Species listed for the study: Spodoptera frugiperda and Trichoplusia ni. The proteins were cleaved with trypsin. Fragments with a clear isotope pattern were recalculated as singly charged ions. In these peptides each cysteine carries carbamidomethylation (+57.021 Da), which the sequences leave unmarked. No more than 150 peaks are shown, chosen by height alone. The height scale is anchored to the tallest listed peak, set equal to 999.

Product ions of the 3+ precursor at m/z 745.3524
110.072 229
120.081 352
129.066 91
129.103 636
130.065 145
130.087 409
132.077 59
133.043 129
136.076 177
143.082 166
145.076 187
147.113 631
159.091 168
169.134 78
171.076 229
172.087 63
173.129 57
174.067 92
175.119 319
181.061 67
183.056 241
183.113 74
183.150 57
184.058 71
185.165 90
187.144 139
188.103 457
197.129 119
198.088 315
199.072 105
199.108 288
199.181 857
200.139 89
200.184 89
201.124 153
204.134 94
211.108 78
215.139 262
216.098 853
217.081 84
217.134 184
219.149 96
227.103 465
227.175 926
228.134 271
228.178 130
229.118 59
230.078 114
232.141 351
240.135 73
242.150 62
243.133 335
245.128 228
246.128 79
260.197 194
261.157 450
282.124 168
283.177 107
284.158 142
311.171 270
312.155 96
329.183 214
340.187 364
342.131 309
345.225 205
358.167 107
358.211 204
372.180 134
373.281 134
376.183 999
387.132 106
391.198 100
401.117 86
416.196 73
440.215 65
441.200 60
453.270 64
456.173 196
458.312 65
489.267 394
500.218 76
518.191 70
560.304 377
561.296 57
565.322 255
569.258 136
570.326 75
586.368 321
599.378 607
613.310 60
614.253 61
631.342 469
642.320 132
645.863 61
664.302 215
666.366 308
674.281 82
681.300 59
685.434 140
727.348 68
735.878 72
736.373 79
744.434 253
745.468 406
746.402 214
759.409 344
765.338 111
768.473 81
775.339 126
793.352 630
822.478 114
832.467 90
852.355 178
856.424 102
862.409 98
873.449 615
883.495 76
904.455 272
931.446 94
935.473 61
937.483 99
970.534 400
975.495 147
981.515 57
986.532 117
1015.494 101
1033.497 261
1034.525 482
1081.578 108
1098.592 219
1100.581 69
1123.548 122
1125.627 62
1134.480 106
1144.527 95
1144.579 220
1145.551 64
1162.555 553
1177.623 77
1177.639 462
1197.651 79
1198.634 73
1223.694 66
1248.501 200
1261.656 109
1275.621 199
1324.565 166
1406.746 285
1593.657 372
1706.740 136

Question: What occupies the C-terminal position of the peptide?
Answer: K (lysine).

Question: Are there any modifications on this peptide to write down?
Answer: No modification to report.

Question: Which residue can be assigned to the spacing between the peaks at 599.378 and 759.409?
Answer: The observed gap, 160.031, agrees with the residue mass of cysteine (C) with carbamidomethylation, 160.031.

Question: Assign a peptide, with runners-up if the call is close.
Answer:
#1 KFDSWEPEDNLNCPELIK | 99%

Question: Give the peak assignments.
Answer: 147.11 -> y1, 260.20 -> y2, 373.28 -> y3, 187.14 -> y3++, 599.38 -> y5, 759.41 -> y6, 873.45 -> y7, 986.53 -> y8, 1100.58 -> y9, 391.20 -> b3, 793.35 -> b6, 1134.48 -> b9, 681.30 -> b11++, 129.10 -> y1-H2O, 130.09 -> y1-NH3, 856.42 -> y7-NH3, 775.34 -> b6-H2O, 120.08 -> Imm-F, 133.04 -> Imm-C(cam), 159.09 -> Imm-W

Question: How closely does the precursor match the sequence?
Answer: -0.3 ppm, based on a calculated m/z of 745.3527.

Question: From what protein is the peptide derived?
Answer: Chromobox protein homolog 1-like isoform X1 (LOC118272331, A0A9R0EMT7, Spodoptera frugiperda), residues 210 to 227; it is shared, with other genes numbering 1.